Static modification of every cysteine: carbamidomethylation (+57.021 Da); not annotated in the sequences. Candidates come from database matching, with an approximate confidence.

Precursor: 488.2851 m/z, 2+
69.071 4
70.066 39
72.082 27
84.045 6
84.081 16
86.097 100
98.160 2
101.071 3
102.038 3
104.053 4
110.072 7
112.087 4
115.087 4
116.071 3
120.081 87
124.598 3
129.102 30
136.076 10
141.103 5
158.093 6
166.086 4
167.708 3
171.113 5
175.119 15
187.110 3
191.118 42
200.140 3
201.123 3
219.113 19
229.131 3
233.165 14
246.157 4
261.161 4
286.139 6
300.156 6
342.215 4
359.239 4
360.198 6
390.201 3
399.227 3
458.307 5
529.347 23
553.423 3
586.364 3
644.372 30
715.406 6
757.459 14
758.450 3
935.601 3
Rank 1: IFELIGGAR
Estimated confidence: toss-up
Observed mass: 974.556 Da
Assigned peaks:
69.071 4 unknown
70.066 39 unknown
72.082 27 unknown
84.045 6 immonium E-H2O
84.081 16 unknown
86.097 100 immonium L/I
98.160 2 unknown
101.071 3 unknown
102.038 3 unknown
104.053 4 unknown
110.072 7 unknown
112.087 4 immonium R-NH3
115.087 4 unknown
116.071 3 unknown
120.081 87 immonium F
124.598 3 unknown
129.102 30 unknown
136.076 10 unknown
141.103 5 unknown
158.093 6 y_1-NH3
166.086 4 unknown
167.708 3 unknown
171.113 5 internal-IG
175.119 15 y_1
187.110 3 unknown
191.118 42 unknown
200.140 3 unknown
201.123 3 unknown
219.113 19 unknown
229.131 3 y_2-NH3
233.165 14 a_2
246.157 4 y_2
261.161 4 b_2
286.139 6 unknown
300.156 6 unknown
342.215 4 unknown
359.239 4 unknown
360.198 6 y_4
390.201 3 b_3
399.227 3 unknown
458.307 5 unknown
529.347 23 unknown
553.423 3 unknown
586.364 3 y_6
644.372 30 unknown
715.406 6 y_7
757.459 14 unknown
758.450 3 unknown
935.601 3 unknown

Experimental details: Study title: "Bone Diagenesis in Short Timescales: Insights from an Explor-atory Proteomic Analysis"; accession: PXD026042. The sample is from Rattus rattus. The proteins were cleaved with trypsin. The experiment used Q Exactive HF as its mass spectrometer.